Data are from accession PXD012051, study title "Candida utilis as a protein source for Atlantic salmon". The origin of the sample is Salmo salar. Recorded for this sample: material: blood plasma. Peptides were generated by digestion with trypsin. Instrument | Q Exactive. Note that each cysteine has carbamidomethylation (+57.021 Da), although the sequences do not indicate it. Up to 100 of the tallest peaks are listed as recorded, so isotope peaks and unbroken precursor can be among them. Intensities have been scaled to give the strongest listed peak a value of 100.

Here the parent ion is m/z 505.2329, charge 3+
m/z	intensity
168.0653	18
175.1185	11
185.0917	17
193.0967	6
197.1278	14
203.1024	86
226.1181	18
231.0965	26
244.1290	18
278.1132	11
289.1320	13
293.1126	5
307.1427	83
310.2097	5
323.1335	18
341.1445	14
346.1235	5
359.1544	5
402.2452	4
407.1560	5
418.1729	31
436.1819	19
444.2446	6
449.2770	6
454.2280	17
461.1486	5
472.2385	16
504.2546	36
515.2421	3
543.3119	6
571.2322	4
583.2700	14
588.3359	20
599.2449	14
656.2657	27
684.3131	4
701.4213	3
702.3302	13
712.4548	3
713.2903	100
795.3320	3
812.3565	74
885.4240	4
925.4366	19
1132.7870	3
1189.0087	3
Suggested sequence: TEDDKIVGGYECK
Conf.: 0.99
Error: +0.2 ppm; Share of listed intensity explained: 70%; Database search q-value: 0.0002; Specificity: one end was not made by the enzyme; Order not fixed by the main ion series: T1-E2, C12-K13
Assignments:
ion	m/z
a2	203.1024
b2	231.0965
internal DK	244.1290
internal GGY	278.1132
y2-H2O	289.1320
internal YE	293.1126
y2	307.1427
b3	346.1235
internal DDK	359.1544
internal GGYE	407.1560
y3-H2O	418.1729
y3	436.1819
b4	461.1486
internal DDKI	472.2385
b5-H2O	571.2322
y4	599.2449
y5	656.2657
b6-H2O	684.3131
b6	702.3302
y6	713.2903
y7-NH3	795.3320
y7	812.3565
y8	925.4366